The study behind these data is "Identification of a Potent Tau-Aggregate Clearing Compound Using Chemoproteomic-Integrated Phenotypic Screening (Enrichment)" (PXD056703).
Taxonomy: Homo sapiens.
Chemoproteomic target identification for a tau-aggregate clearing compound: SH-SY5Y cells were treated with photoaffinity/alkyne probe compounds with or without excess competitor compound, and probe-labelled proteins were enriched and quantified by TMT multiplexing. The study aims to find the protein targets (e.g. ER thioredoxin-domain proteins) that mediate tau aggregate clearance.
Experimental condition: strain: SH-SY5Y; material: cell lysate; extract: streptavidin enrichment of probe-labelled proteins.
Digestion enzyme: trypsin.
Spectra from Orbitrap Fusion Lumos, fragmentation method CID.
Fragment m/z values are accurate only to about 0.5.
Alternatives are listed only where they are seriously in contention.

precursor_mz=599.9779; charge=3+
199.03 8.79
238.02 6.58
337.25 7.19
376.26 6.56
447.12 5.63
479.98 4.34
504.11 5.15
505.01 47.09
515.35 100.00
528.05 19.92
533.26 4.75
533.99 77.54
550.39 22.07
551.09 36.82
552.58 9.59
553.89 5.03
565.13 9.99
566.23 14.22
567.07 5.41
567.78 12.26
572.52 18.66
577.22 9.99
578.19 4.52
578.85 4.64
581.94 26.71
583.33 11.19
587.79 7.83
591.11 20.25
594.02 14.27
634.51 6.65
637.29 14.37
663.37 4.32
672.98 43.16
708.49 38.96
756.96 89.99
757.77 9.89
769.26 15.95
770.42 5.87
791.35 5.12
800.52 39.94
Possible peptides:
1. TPSPAAEDAREPEAK(+229.16): very strong, 99%
Modifications: a TMT 6/10/11-plex tag on K15 | Molecular formula: C73[13C]4H125N20[15N]O28 | Calculated mass: 1796.9107 Da | Mass error: +0.6 ppm | Protein's organism: Homo sapiens | Neutral mass: 1796.912 Da
Annotation: y2 = 447.12 | y4++ = 337.25 | y6++ = 479.98 | y7++ = 515.35 | y9++ = 637.29 | y10++ = 672.98 | y11++ = 708.49 | y12++ = 756.96 | y12+++ = 505.01 | y13++ = 800.52 | y13+++ = 533.99 | b2 = 199.03 | b8 = 769.26 | y13-H2O++ = 791.35 | precursor-H2O+++ = 594.02 | b8 13C = 770.42